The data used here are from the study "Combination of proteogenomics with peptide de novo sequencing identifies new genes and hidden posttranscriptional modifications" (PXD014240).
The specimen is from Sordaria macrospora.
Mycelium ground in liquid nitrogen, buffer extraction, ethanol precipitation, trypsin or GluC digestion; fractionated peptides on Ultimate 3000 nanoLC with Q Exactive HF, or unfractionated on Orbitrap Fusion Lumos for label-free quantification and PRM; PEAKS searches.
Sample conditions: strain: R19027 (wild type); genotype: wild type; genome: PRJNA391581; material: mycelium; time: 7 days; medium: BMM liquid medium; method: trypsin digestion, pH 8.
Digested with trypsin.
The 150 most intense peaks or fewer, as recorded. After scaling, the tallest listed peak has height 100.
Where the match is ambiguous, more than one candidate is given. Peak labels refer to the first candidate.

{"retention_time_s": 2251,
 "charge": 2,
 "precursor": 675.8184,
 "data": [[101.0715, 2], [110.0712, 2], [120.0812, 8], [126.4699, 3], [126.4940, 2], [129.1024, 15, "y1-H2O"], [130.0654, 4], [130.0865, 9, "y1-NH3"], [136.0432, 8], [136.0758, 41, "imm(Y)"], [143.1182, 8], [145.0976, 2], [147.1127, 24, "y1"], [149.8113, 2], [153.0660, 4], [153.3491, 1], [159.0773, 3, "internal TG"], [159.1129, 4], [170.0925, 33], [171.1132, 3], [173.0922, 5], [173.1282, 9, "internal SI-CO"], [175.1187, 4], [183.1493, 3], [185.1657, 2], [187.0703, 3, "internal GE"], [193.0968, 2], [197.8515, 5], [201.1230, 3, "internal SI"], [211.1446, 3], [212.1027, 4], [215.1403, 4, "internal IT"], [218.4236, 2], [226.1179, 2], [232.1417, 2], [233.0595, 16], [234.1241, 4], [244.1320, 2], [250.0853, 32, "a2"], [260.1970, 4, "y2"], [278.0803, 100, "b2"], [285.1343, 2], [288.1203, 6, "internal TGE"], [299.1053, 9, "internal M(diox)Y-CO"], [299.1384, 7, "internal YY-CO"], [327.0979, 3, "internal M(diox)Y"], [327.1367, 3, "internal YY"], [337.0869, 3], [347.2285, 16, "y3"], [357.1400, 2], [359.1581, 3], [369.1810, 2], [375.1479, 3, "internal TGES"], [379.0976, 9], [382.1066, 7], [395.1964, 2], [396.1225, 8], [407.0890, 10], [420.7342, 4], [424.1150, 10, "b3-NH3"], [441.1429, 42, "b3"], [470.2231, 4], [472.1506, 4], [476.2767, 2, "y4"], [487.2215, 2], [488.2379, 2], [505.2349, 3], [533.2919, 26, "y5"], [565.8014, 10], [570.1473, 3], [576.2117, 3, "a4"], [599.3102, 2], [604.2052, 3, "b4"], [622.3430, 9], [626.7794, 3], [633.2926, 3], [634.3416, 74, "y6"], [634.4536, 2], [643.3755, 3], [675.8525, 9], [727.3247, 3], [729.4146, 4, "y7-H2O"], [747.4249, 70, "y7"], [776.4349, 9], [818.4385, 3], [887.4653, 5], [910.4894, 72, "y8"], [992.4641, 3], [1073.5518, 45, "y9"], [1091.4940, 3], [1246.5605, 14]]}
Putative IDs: {"NM(diox)YYITGESIK": 0.85}
Chemical formula: C59H91N13O21S; Calculated mass: 1349.6173 Da; Precursor mass error: +3.6 ppm; Explained intensity: 69%; Organism: Sordaria macrospora; Observed mass: 1349.622 Da